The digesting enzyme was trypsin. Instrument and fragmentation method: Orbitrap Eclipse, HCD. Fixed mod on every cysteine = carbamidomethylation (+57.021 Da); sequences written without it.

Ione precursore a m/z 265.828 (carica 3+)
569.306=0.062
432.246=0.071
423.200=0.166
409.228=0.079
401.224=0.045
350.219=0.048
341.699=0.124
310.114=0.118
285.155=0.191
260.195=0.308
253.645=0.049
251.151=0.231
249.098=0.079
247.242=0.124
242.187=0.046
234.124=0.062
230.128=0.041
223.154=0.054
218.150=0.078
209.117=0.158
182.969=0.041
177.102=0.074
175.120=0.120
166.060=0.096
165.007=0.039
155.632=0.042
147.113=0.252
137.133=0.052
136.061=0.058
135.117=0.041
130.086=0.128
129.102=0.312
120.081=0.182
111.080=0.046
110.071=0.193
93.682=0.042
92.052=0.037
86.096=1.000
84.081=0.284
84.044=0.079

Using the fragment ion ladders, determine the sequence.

The precursor at m/z 265.828, charge 3+, has a neutral mass of 794.462 Da.

y fragments, read from the C-terminus, starting with one water and one proton (19.018):
y1 147.113: +128.095 = K
y2 260.195: +113.082 = L/I
y4 432.246: +172.051 = tentatively D + G, order unknown
y5 569.306: +137.060 = H
Difference between MH+ and the last y ion: 226.16 = tentatively L/I + L/I

Reading, N- to C-terminus: (226.16 Da)H(172.051 Da)LK (unresolved stretches are given as masses). Any L could be I.

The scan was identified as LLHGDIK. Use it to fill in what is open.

- LL: calculated 226.168, observed 226.16
- GD: calculated 172.048, observed 172.051
Whole peptide: calculated 794.465 Da, measured 794.462.

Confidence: 90%
Assignments: 86.096 = Imm-L/I, 129.102 = y1-H2O, 260.195 = y2, 84.081 = Imm-K-NH3, 147.113 = y1, 251.151 = LH internal, 110.071 = Imm-H, 285.155 = y5^2, 423.200 = LHGD internal, 130.086 = y1-NH3, 341.699 = y6^2, 310.114 = HGD internal, 432.246 = y4, 569.306 = y5, 223.154 = LH-CO internal, 242.187 = y2-H2O